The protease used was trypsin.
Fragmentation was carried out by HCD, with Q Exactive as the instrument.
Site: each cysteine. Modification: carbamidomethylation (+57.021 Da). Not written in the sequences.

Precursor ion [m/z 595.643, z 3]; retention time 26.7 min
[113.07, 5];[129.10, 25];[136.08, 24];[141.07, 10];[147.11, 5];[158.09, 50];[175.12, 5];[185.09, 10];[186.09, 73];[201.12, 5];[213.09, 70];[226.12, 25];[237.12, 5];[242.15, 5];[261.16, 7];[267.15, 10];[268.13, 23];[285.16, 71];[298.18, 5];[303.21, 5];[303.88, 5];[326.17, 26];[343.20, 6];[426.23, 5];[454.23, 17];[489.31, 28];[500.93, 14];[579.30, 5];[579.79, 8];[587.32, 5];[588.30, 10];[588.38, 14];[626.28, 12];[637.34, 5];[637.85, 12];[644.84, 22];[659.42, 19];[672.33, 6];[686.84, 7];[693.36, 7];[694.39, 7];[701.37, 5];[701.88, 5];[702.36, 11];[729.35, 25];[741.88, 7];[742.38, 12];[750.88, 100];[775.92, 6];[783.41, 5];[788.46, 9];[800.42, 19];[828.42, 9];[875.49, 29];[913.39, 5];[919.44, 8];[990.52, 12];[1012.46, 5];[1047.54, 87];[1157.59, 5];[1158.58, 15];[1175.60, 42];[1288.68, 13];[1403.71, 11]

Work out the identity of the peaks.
[(147.11, "y1+ +K"), (303.21, "y2+ +R"), (489.31, "y4+ +SV"), (588.38, "y5+ +V"), (659.42, "y6+ +A"), (788.46, "y7+ +E"), (875.49, "y8+ +S"), (990.52, "y9+ +D"), (1047.54, "y10+ +G"), (1175.60, "y11+ +Q"), (588.30, "y11++"), (1288.68, "y12+ +I"), (644.84, "y12++"), (1403.71, "y13+ +D"), (702.36, "y13++"), (750.88, "y14++ +P"), (500.93, "y14+++"), (800.42, "y15++ +V"), (186.09, "b2+ +NA"), (285.16, "b3+ +V"), (129.10, "y1-H2O+"), (1157.59, "y11-H2O+"), (1158.58, "y11-NH3+"), (579.30, "y11-H2O++"), (579.79, "y11-NH3++"), (693.36, "y13-H2O++"), (741.88, "y14-H2O++"), (742.38, "y14-NH3++"), (267.15, "b3-H2O+"), (268.13, "b3-NH3+"), (158.09, "a2+"), (185.09, "int(PD-CO)"), (213.09, "int(PD)"), (242.15, "int(IQ)"), (326.17, "int(PDI)"), (454.23, "int(PDIQ)"), (626.28, "int(PDIQGD)")]

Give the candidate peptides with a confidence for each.
NAVPDIQGDSEAVSVRK, probability 0.99